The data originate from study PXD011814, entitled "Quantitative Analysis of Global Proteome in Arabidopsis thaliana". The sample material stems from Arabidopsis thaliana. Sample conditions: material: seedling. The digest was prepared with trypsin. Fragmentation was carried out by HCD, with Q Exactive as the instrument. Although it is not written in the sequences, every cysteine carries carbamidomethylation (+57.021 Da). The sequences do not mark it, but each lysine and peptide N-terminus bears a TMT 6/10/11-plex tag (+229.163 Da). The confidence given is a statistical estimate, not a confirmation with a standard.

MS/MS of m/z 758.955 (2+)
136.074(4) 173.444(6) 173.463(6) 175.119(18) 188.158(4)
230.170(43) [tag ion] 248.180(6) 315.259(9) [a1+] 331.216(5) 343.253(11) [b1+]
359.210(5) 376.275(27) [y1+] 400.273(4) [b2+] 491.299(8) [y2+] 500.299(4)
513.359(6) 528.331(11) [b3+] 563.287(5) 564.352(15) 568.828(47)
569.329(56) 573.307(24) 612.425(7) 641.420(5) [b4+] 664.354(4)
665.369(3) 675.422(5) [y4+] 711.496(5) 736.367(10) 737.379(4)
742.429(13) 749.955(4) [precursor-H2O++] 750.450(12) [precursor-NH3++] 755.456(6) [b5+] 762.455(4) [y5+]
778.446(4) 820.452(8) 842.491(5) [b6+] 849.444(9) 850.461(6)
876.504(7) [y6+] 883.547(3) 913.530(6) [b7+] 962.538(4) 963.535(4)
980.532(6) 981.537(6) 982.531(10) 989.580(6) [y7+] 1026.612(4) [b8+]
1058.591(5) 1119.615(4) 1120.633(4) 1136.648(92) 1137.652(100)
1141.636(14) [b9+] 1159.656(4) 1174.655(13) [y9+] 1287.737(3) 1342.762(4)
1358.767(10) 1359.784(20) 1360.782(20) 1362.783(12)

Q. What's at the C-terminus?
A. K (lysine).

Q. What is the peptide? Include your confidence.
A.
1. IGQLNSAIDK: 0.99

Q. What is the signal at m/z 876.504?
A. The peak at m/z 876.504 is assigned to y6+, which represents the last 6 residues (NSAIDK), charge 1+.

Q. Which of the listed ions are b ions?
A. b1, b2, b3, b4, b5, b6, b7, b8 and b9.

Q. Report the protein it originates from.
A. Low-density receptor-like protein (At3g02900, F4IYH7), residues 126 to 135; number of other genes with the same peptide: 1.

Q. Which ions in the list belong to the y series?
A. y1, y2, y4, y5, y6, y7 and y9.